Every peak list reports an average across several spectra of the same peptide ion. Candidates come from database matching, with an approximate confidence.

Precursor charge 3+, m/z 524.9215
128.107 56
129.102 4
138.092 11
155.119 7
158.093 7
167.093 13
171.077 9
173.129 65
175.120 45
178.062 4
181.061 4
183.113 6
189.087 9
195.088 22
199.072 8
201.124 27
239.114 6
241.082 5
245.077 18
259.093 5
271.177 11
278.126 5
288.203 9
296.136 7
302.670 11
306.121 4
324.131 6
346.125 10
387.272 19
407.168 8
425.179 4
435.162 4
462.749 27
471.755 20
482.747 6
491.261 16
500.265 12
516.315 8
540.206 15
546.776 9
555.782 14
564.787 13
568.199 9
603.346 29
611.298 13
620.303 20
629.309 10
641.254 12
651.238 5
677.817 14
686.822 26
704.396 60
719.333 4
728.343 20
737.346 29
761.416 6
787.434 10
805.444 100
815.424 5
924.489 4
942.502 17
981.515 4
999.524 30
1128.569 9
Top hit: VTDEEGHTTSEVIR (very high, 99%)
Molecular formula: C64H105N19O27
Monoisotopic mass: 1571.7427 Da
Cleavages seen: 13 of 13
Ion assignments: 805.444 y7, 173.129 a2, 704.396 y6, 175.120 y1, 999.524 y9, 603.346 y5, 737.346 y13^2, 462.749 y8-H2O^2, 201.124 b2, 686.822 y12^2, 195.088 int. GH, 471.755 y8^2, 728.343 y13-H2O^2, 620.303 y11-H2O^2, 387.272 y3, 245.077 int. DE, 942.502 y8, 491.261 y9-H2O^2, 555.782 y10-H2O^2, 677.817 y12-H2O^2, 167.093 int. GH-CO, 564.787 y10^2, 500.265 y9^2, 271.177 y2-NH3, 629.309 y11^2, 346.125 int. TDE, 787.434 y7-H2O, 1128.569 y10, 189.087 int. TS, 288.203 y2, 171.077 int. TS-H2O, 516.315 y4, 158.093 y1-NH3, 296.136 int. GHT, 239.114 int. HT, 324.131 int. EGH, 183.113 b2-H2O, 278.126 int. GHT-H2O, 259.093 int. EE, 241.082 int. EE-H2O, 924.489 y8-H2O, 425.179 int. EGHT, 981.515 y9-H2O, 306.121 int. EGH-H2O

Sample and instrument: Organism of origin: Escherichia coli. Fragmentation was done with HCD.